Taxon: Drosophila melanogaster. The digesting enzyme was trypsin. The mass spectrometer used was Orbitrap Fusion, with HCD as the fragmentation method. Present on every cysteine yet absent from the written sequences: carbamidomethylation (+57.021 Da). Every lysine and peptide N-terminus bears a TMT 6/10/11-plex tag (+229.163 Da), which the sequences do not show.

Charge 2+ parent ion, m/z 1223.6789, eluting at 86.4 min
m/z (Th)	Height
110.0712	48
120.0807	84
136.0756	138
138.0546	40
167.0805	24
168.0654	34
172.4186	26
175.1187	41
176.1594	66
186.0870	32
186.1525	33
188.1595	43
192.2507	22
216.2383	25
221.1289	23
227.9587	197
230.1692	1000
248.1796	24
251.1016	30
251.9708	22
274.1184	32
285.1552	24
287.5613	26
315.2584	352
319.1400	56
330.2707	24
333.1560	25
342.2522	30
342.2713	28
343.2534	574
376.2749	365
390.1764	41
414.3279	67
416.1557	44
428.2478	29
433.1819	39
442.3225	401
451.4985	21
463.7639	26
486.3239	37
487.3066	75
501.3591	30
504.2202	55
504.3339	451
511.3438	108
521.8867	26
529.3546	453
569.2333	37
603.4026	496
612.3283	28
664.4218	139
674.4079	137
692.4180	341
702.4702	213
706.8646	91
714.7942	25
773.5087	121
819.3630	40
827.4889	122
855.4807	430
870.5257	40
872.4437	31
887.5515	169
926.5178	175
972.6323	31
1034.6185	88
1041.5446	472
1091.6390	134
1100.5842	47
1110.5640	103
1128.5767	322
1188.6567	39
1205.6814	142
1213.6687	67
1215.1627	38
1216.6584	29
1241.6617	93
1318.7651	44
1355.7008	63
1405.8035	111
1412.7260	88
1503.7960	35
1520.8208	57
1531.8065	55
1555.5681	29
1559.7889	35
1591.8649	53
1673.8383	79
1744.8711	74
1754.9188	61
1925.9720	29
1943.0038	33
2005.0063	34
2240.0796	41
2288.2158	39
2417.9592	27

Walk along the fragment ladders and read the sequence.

Precursor m/z = 1223.6789, charge = 2+, neutral mass = 2445.343 Da.

For the y series, read from the C-terminus and start from water plus a proton (19.018):
y1 376.2749: +357.2571 = K(+229.16)
y2 504.3339: +128.0590 = Q
y3 603.4026: +99.0687 = V
y4 702.4702: +99.0676 = V
y5 773.5087: +71.0385 = A
y6 887.5515: +114.0428 = N
y7 1034.6185: +147.0670 = F
y8 1091.6390: +57.0205 = G
y9 1205.6814: +114.0424 = N
y10 1318.7651: +113.0837 = L/I
y11 1405.8035: +87.0384 = S
y12 1520.8208: +115.0173 = D
y13 1591.8649: +71.0441 = A
y14 1754.9188: +163.0539 = Y
y16 2005.0063: +250.0875 = a gap, perhaps S + Y
From the final y ion to the full peptide (MH+): 441.34 = an open gap

b ladder as read from the N-terminus, with a proton (1.007) as the base:
b1 343.2534: +342.2461 = L/I with the terminal +229.16
b2 442.3225: +99.0691 = V
b3 529.3546: +87.0321 = S
b4 692.4180: +163.0634 = Y
b5 855.4807: +163.0627 = Y
b6 926.5178: +71.0371 = A
b7 1041.5446: +115.0268 = D
b8 1128.5767: +87.0321 = S
b9 1241.6617: +113.0850 = L/I
b10 1355.7008: +114.0391 = N
b11 1412.7260: +57.0252 = G
b12 1559.7889: +147.0629 = F
b13 1673.8383: +114.0494 = N
b14 1744.8711: +71.0328 = A
b16 1943.0038: +198.1327 = a mass that would fit V + V
What remains between the final b ion and the whole peptide (MH+, less water)? 485.34 = a gap, perhaps K(+229.16) + Q

IVSYYADSINGFNAVVQK, calculated mass 2445.331 Da, is the peptide that was matched. The mass differences alone cannot distinguish L from I.

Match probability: 99%
Peak labels:
m/z 120.0807: imm F
m/z 136.0756: imm Y
m/z 186.0870: int NA
m/z 230.1692: intact tag
m/z 251.1016: int SY
m/z 285.1552: int ING
m/z 315.2584: a1
m/z 319.1400: int NGF
m/z 333.1560: int FNA
m/z 343.2534: b1
m/z 376.2749: y1
m/z 390.1764: int GFNA
m/z 414.3279: a2
m/z 433.1819: int NGFN
m/z 442.3225: b2
m/z 486.3239: y2-H2O
m/z 487.3066: y2-NH3
m/z 501.3591: a3
m/z 504.3339: y2
m/z 511.3438: b3-H2O
m/z 529.3546: b3
m/z 603.4026: y3
m/z 664.4218: a4
m/z 674.4079: b4-H2O
m/z 692.4180: b4
m/z 702.4702: y4
m/z 773.5087: y5
m/z 827.4889: a5
m/z 855.4807: b5
m/z 870.5257: y6-NH3
m/z 887.5515: y6
m/z 926.5178: b6
m/z 1034.6185: y7
m/z 1041.5446: b7
m/z 1091.6390: y8
m/z 1100.5842: a8
m/z 1110.5640: b8-H2O
m/z 1128.5767: b8
m/z 1188.6567: y9-NH3
m/z 1205.6814: y9
m/z 1213.6687: a9
m/z 1215.1627: parent-NH3(2+)
m/z 1241.6617: b9
m/z 1318.7651: y10
m/z 1355.7008: b10
m/z 1405.8035: y11
m/z 1412.7260: b11
m/z 1503.7960: y12-NH3
m/z 1520.8208: y12
m/z 1531.8065: a12
m/z 1559.7889: b12
m/z 1591.8649: y13
m/z 1673.8383: b13
m/z 1744.8711: b14
m/z 1754.9188: y14
m/z 1925.9720: b16-NH3
m/z 1943.0038: b16
m/z 2005.0063: y16